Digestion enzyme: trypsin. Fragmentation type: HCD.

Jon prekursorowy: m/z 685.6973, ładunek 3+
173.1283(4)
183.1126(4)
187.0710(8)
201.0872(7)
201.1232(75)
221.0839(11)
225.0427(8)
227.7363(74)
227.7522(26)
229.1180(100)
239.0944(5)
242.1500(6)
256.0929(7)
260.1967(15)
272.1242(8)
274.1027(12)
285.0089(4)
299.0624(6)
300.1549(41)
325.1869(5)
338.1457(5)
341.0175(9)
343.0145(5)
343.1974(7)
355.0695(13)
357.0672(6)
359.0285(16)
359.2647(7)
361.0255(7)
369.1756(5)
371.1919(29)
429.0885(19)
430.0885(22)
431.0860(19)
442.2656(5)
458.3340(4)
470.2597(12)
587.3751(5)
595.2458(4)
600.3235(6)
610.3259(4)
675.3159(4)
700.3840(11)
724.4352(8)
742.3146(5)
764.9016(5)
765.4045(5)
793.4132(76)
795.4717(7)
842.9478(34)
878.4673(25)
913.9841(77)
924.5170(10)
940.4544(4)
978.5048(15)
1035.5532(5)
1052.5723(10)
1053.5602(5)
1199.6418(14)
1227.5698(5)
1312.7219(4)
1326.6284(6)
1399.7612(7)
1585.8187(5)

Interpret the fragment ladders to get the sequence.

Precursor neutral mass is 2054.070 Da (m/z 685.6973, charge state 3+).

y series from the C-terminal end, starting value H2O + H+ (19.018):
y2 260.1967: +241.1789 = perhaps K + L/I (order unknown)
y3 359.2647: +99.0680 = V
y4 458.3340: +99.0693 = V
y5 587.3751: +129.0411 = E
y6 724.4352: +137.0601 = H
y7 795.4717: +71.0365 = A
y8 924.5170: +129.0453 = E
y9 1052.5723: +128.0553 = Q
y10 1199.6418: +147.0695 = F
y11 1312.7219: +113.0801 = L/I
y12 1399.7612: +87.0393 = S
y14 1585.8187: +186.0575 = perhaps A + D, or E + G (order unknown)
Last y ion to MH+: 469.26 = a stretch of undetermined residues

Series: b; read from: N-terminus; start: a proton (1.007):
b2 229.1180: +228.1107 = perhaps D + L/I, or E + V, or M + P (order unknown)
b3 300.1549: +71.0369 = A
b4 371.1919: +71.0370 = A
b5 470.2597: +99.0678 = V

Partial sequence: [228.1107 Da]AAV[186.0575 Da]SLFQEAHEVV[241.1789 Da]. Any L could be I.

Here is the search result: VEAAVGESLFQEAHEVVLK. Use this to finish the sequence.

The gap of 228.1107 is VE, calculated 228.111.
The gap of 186.0575 is GE, calculated 186.064.
The gap of 241.1789 is LK, calculated 241.179.
Total: 2054.068 Da calculated, 2054.070 Da from the precursor.

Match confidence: 99%
Labelled peaks: y2 +LK at 260.20; y3 +V at 359.26; y4 +V at 458.33; y5 +E at 587.38; y6 +H at 724.44; y7 +A at 795.47; y8 +E at 924.52; y9 +Q at 1052.57; y10 +F at 1199.64; y10^2+ at 600.32; y11 +L at 1312.72; y12 +S at 1399.76; y12^2+ at 700.38; y13^2+ +E at 764.90; y14 +G at 1585.82; y14^2+ at 793.41; y15^2+ +V at 842.95; y16^2+ +A at 878.47; y17^2+ +A at 913.98; y18^2+ +E at 978.50; b2 +VE at 229.12; b3 +A at 300.15; b4 +A at 371.19; b5 +V at 470.26; y9-17 at 1035.55; a2 at 201.12; a4 at 343.20; a5 at 442.27; int(GE) at 187.07; int(EA) at 201.09; int(AAV) at 242.15; int(GES-18) at 256.09; int(EAA) at 272.12; int(GES) at 274.10; int(EAH) at 338.15; y13^2+ M+1 at 765.40